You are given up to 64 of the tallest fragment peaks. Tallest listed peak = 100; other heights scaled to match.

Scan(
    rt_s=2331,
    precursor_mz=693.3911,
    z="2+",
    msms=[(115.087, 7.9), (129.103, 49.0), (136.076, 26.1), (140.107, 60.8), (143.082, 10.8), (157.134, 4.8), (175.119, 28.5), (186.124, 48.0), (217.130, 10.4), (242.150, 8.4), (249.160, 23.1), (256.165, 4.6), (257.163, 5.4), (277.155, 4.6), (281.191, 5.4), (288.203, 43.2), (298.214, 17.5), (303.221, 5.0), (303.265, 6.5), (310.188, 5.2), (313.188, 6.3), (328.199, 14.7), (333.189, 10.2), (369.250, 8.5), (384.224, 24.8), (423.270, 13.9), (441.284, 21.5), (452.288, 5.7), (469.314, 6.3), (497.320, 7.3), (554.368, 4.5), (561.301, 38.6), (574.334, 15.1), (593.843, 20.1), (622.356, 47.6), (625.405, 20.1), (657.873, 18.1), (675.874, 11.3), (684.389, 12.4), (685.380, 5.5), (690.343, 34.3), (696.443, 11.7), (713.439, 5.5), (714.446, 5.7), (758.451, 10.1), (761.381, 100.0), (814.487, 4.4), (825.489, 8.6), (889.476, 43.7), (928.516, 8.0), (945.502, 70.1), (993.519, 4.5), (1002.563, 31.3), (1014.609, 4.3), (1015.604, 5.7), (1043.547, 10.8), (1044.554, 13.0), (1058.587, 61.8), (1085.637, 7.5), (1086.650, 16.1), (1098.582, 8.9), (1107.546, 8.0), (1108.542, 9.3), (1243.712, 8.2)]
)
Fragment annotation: 175.12 y(1) +R, 288.20 y(2) +I, 561.30 y(5) +GSE, 690.34 y(6) +E, 761.38 y(7) +A, 945.50 y(8) +K[Propionyl], 1058.59 y(9) +L, 593.84 y(10)²⁺ +K, 1243.71 y(11) +G, 622.36 y(11)²⁺, 657.87 y(12)²⁺ +A, 143.08 b(2) +AA, 328.20 b(4) +GK, 441.28 b(5) +L, 625.41 b(6) +K[Propionyl], 696.44 b(7) +A, 825.49 b(8) +E, 1098.58 b(11) +GSE, 310.19 b(4)-H2O, 423.27 b(5)-H2O, 115.09 a(2), 684.39 p-H2O²⁺, 186.12 int GK, 256.17 int K[Propionyl]A, 257.16 int AGK, 298.21 int LK[Propionyl], 369.25 int LK[Propionyl]A
Ranking:
* AAGKLK[Propionyl]AEGSEIR [90%]
Precursor error: +0.2 ppm; Bonds covered: 10 of 12; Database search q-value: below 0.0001; Protein: Protein disulfide-isomerase (P4HB, P07237); Taxon: Homo sapiens; Stretches of unproven order: G9-E11

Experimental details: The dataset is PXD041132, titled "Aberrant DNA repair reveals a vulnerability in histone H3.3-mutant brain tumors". This one is from Homo sapiens. Sample conditions: strain: U2OS; material: cells (histone gel bands from total extract). Proteins were cut into peptides with trypsin. Fragmentation: HCD; instrument: Q Exactive HF.